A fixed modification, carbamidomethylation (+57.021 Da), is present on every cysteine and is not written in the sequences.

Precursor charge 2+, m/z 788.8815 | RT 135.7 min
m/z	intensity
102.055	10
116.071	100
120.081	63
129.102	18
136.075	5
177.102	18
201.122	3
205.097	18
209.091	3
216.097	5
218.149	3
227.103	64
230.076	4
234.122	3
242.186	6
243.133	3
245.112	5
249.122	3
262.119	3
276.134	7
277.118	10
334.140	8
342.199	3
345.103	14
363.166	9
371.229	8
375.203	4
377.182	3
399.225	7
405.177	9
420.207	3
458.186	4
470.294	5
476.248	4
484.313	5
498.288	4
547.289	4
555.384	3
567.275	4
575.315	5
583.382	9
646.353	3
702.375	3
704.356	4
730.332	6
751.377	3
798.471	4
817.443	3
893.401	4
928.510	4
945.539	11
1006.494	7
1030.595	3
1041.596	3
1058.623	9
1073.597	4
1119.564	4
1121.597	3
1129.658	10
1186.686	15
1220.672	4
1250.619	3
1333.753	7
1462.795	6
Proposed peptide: NN(deam)DLILYYFSDAK
Certainty: tentative
Could also be: N(deam)NDLILYYFSDAK (tentative)
Too few site-determining ions to place the modification firmly.
Precursor neutral mass: 1575.748 Da
Assigned peaks, assuming the first: 120.08 is imm F; 129.10 is y1-H2O; 345.10 is b3; 1006.49 is y8; 730.33 is y6; 136.08 is imm Y; 458.19 is b4; 567.28 is y5; 230.08 is b2; 893.40 is y7; 1119.56 is y9; 342.20 is internal-DLI; 420.21 is y4; 218.15 is y2; 201.12 is y2-NH3

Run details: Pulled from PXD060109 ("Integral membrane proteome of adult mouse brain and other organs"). organism=Mus musculus. Sample conditions: genotype: wild type; material: intestine; extract: integral membrane fraction (carbonate-extracted); time: adult. Cleavage enzyme: trypsin.